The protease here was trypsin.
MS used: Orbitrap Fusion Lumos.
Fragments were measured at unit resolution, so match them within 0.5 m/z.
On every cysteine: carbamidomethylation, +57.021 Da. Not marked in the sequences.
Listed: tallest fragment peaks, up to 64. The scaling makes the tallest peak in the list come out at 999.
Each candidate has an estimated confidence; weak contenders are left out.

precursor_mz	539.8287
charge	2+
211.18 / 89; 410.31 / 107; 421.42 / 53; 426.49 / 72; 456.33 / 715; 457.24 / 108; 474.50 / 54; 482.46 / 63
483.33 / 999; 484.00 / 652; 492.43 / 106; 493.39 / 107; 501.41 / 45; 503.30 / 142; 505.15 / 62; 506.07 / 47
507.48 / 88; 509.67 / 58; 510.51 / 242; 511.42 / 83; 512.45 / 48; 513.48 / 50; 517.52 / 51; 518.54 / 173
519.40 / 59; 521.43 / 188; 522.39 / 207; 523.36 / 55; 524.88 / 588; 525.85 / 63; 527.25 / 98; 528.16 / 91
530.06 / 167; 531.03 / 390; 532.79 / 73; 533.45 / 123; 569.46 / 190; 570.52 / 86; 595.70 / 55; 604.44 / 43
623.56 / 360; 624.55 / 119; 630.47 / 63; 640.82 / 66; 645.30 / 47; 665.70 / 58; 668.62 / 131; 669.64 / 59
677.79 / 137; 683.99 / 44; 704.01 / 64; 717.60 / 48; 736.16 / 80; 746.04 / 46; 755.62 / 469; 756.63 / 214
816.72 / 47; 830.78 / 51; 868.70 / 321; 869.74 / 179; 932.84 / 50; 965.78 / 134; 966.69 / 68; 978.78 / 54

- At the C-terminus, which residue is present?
  Lysine [K].

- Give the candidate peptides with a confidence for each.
  - IPISVLPPDK (99%)

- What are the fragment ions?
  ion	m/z
y9++	483.33
y4+	456.33
y7+	755.62
prec-H2O++	531.03
b6+	623.56
y8+	868.70
b5+	510.51
y7+ 13C	756.63
y5+	569.46
y8+ 13C	869.74
y9+	965.78
y6+	668.62
b6+ 13C	624.55
y4+ 13C	457.24
b5-H2O+	492.43
b2+	211.18
y5+ 13C	570.52
b5+ 13C	511.42
y9+ 13C	966.69
a5+	482.46
y6+ 13C	669.64
b9+	932.84

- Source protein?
  Uncharacterized protein (SELMODRAFT_444521, D8SAC2), residues 95 to 104 (shared; other genes: 3).

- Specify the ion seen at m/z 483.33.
  The peak at m/z 483.33 belongs to y9++, i.e. the last 9 residues (PISVLPPDK), charge 2+.

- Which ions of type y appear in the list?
  y4, y5, y6, y7, y8 and y9.

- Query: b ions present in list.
  b2, b5, b6 and b9.